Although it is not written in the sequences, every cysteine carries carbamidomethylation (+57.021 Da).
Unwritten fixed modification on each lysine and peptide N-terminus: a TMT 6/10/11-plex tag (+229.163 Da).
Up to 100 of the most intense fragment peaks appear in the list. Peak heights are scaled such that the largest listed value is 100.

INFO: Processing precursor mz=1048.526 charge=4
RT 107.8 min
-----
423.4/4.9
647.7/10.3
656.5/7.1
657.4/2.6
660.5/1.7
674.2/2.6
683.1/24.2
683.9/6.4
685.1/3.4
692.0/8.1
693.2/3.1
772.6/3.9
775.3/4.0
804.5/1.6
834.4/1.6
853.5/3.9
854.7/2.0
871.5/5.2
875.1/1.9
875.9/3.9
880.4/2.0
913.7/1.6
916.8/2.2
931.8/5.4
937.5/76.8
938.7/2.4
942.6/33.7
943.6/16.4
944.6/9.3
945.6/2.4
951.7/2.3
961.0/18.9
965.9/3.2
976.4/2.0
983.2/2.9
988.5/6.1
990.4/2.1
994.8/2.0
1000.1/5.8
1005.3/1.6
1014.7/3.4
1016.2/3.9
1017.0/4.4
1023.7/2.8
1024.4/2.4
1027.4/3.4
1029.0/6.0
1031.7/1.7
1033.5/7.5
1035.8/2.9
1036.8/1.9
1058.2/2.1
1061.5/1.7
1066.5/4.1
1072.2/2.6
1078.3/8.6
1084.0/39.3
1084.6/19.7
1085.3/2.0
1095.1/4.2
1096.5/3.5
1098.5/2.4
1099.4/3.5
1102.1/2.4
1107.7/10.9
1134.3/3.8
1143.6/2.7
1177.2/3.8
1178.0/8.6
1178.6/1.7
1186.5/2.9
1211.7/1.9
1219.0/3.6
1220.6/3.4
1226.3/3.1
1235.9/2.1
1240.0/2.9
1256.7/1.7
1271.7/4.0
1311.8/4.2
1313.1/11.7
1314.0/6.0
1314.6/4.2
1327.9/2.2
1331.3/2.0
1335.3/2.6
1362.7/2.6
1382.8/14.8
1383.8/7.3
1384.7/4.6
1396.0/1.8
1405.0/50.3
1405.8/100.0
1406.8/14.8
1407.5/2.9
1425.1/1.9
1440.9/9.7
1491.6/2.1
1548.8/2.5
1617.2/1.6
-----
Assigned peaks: 692.0: b13(2+), 772.6: b6, 853.5: b7-H2O, 871.5: b7, 937.5: y27(3+), 942.6: b8, 943.6: b8 13C, 961.0: y28(3+), 1066.5: y9, 1084.0: y32(3+), 1096.5: b10, 1107.7: y33(3+), 1178.0: y22(2+), 1311.8: b12, 1313.1: y25(2+), 1382.8: b13, 1383.8: b13 13C, 1405.0: y27(2+), 1440.9: y28(2+)
Best candidate: IVVGSSVAPGNTAPSPSSPTSPTSDATTSLEM[Oxidation]N[Deamidated]NPHAIPR (55%); else IVVGSSVAPGNTAPSPSSPTSPTSDATTSLEM[Oxidation]NNPHAIPR picked at isotope +1 (10%); else IVVGSSVAPGNTAPSPSSPTSPTSDATTSLEM[Oxidation]NN[Deamidated]PHAIPR (10%)
Measured neutral mass: 4190.075 Da

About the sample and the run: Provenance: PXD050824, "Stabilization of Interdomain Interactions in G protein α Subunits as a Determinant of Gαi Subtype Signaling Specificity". The sample under study is from Homo sapiens. Digestion enzyme: trypsin. The fragmentation method was CID, and the measurements were made on Orbitrap Fusion. The fragment scans are low resolution (about ±0.5 m/z).